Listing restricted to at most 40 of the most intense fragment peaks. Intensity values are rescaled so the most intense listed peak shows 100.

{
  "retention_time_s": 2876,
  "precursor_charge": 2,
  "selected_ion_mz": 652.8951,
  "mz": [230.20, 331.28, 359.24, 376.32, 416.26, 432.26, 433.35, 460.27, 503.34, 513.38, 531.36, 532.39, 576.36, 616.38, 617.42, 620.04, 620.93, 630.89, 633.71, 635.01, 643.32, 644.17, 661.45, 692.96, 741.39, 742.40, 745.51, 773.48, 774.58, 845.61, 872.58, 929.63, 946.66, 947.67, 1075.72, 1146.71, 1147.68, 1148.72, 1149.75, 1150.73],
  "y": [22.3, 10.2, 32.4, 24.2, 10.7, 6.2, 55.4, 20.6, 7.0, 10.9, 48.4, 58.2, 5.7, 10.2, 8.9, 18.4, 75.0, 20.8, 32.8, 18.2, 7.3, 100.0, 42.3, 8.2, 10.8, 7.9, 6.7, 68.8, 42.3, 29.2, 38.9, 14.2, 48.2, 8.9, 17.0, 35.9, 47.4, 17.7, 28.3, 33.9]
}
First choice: [TMT6plex]-ETAIEVGK[TMT6plex]
Assignment confidence: very high
Also possible: none close
Mass error: +0.3 ppm
Share of listed intensity explained: 62%
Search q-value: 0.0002
Precursor neutral mass: 1303.776 Da
What each peak is: 376.32 (y1), 433.35 (y2), 532.39 (y3), 661.45 (y4), 774.58 (y5), 845.61 (y6), 946.66 (y7), 359.24 (b1), 460.27 (b2), 531.36 (b3), 773.48 (b5), 872.58 (b6), 416.26 (y2-NH3), 643.32 (y4-H2O), 513.38 (b3-H2O), 331.28 (a1), 432.26 (a2), 503.34 (a3), 745.51 (a5), 929.63 (b7 or y7-NH3), 644.17 (precursor-H2O++), 947.67 (y7 M+1)

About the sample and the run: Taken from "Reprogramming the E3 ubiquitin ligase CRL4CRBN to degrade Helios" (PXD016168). The biological material was derived from Homo sapiens. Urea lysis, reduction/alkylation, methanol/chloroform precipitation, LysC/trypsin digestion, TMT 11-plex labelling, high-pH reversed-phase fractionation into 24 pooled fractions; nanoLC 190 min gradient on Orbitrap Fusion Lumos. The peptides come from proteins digested with trypsin. Data were collected with CID fragmentation on Orbitrap Fusion Lumos. Fragments were measured at unit resolution, so match them within 0.5 m/z.